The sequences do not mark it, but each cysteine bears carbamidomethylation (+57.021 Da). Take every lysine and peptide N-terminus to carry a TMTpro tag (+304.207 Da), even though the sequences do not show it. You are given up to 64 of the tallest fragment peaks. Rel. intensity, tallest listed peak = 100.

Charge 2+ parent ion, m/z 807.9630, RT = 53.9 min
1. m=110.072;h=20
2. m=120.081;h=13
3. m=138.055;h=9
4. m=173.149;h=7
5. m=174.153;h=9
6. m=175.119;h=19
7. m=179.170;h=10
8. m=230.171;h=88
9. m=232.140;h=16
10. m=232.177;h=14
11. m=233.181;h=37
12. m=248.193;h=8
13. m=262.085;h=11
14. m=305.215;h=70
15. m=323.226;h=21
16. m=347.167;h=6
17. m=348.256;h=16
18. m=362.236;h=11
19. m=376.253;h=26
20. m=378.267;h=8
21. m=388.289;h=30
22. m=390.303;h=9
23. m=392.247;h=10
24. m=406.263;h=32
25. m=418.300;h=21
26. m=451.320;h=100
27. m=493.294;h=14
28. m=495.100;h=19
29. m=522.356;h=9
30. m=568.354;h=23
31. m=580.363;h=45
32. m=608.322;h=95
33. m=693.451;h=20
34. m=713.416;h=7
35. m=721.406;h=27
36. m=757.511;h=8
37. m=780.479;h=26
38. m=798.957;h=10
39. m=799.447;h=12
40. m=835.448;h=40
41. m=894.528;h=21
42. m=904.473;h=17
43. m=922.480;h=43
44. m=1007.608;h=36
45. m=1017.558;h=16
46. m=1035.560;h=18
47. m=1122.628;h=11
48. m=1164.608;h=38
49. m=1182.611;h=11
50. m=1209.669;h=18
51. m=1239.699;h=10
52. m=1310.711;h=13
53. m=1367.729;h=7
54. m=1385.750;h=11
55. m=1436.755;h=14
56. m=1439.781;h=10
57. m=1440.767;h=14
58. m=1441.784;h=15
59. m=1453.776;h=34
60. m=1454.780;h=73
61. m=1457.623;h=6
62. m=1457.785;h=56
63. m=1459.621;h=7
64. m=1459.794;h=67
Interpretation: TSDLNSLEK
Estimated confidence: high
Runners-up: -
Calculated mass: 1613.9121 Da | Precursor error: -0.4 ppm | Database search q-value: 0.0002 | Protein match: KICSTOR subunit 2 (KICS2, Q96MD2) | Location: 372-380 | Protein's organism: Homo sapiens | Residues the ladder does not order: none
Assignments:
305.215	tag ion
378.267	a1
406.263	b1
451.320	y1
493.294	b2
580.363	y2
608.322	b3
693.451	y3
721.406	b4
780.479	y4
798.957	prec-H2O++
799.447	prec-NH3++
835.448	b5
894.528	y5
904.473	b6-H2O
922.480	b6
1007.608	y6
1017.558	b7-H2O
1035.560	b7
1122.628	y7
1164.608	b8
1209.669	y8

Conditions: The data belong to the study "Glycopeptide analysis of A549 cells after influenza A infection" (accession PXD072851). The sample: organism: Homo sapiens; influenza A virus; strain: A549; material: cells; fraction: F13. The enzyme used for digestion was trypsin. The experiment used HCD for fragmentation.